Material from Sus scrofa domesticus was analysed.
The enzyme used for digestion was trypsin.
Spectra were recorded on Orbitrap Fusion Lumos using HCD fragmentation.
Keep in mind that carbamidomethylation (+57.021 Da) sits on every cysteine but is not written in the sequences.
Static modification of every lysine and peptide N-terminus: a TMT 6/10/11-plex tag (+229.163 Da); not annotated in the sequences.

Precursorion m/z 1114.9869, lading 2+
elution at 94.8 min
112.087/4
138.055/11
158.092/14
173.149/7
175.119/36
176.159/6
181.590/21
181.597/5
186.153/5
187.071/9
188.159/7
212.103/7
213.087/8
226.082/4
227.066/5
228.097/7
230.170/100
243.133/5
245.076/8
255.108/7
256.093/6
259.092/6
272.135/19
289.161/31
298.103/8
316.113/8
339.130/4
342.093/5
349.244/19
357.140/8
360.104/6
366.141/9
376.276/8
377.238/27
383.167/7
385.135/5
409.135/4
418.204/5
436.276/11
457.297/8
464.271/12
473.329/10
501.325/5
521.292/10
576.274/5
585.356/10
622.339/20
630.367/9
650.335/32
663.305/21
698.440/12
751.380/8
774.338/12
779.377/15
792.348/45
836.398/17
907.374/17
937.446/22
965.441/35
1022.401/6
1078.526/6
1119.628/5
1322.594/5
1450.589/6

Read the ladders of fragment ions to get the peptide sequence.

The precursor m/z of 1114.9869 at charge 2+ translates to a neutral mass of 2227.959 Da.

y-ion ladder, read starting at the C-terminus, from H2O plus a proton (19.018):
y1 175.119: +156.101 = R
y2 289.161: +114.042 = N
y3 418.204: +129.043 = E
y5 576.274: +158.070 = a mass that would fit A + S, or G + T
y6 663.305: +87.031 = S
y7 792.348: +129.043 = E
y8 907.374: +115.026 = D
y9 1022.401: +115.027 = D
y(n) 1450.589: +428.188 = an unassigned stretch
How far from the last y ion to MH+? 778.38 = an unassigned stretch

The b series is read from the N-terminus and starts from a proton (1.007):
b1 377.238: +376.231 = F with the terminal +229.16
b2 464.271: +87.033 = S
b3 521.292: +57.021 = G
b4 650.335: +129.043 = E
b5 779.377: +129.042 = E
b6 836.398: +57.021 = G
b7 965.441: +129.043 = E
b8 1078.526: +113.085 = L/I
b10 1322.594: +244.068 = a mass that would fit D + E

Given the precursor mass, the b ion at 1078.526 and the y ion at 1022.401 break bonds that are 129.05 apart: E

Partial sequence: FSGEEGELEDDES<gap 158.070>ENR. I and L are not distinguished.

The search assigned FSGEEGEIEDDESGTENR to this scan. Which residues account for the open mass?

GT accounts for the 158.070 gap (calc. 158.069).
Peptide mass: 2227.956 Da (calculated).

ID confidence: 99%
Peaks accounted for: 230.17: tag ion | 792.35: y7 | 175.12: y1 | 965.44: b7 | 650.34: b4 | 289.16: y2 | 377.24: b1 | 937.45: a7 | 663.31: y6 | 622.34: a4 | 349.24: a1 | 272.14: y2-NH3 | 907.37: y8 | 836.40: b6 | 779.38: b5 | 158.09: y1-NH3 | 774.34: y7-H2O | 464.27: b2 | 436.28: a2 | 521.29: b3 | 187.07: int(GE) | 245.08: int(ED) | 316.11: int(GEE) | 298.10: int(GEE-H2O) | 751.38: a5 | 1078.53: b8 | 1450.59: y13 | 1022.40: y9 | 360.10: int(EDD) | 259.09: int(EE) | 342.09: int(EDD-H2O) | 576.27: y5 | 243.13: int(EI) | 227.07: int(ED-H2O) | 418.20: y3 | 1322.59: b10 | 112.09: immonium R-NH3